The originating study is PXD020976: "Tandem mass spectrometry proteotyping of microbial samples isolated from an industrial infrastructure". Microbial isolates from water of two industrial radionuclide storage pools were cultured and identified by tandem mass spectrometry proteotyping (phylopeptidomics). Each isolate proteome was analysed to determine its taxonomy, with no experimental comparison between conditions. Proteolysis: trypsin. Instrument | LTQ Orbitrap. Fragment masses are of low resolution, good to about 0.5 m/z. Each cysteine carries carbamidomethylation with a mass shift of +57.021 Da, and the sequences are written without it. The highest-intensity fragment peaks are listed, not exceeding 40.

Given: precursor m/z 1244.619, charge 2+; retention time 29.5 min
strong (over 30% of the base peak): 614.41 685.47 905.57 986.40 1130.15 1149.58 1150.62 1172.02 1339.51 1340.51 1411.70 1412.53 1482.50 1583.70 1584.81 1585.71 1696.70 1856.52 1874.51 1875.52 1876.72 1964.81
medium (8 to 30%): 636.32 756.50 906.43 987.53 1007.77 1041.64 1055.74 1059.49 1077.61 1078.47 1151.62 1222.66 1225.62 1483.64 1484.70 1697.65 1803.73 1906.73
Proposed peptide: TEFFGPIITAYVYDDAAPDALAK
Conf.: confident
Alternatives: none close
Modifications: none
Formula: C117H170N24O36
Cleavages seen: 10 of 22
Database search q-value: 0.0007
Protein: Multifunctional fusion protein (LEL_02904, A0A162KT18)
Location: 452-474
Observed mass: 2487.223 Da
Ions assigned: 614.41: y(6), 685.47: y(7), 756.50: y(8), 986.40: y(10), 1149.58: y(11), 1411.70: y(13), 1482.50: y(14), 1583.70: y(15), 1696.70: y(16), 1906.73: y(18), 1077.61: b(10), 1339.51: b(12), 1803.73: b(16), 1059.49: b(10)-H2O, 1222.66: b(11)-H2O, 905.57: b(8) or y(17)^2, 987.53: y(10)+i, 1150.62: y(11)+i, 1340.51: b(12)+i, 1412.53: y(13)+i, 1483.64: y(14)+i, 1584.81: y(15)+i, 1697.65: y(16)+i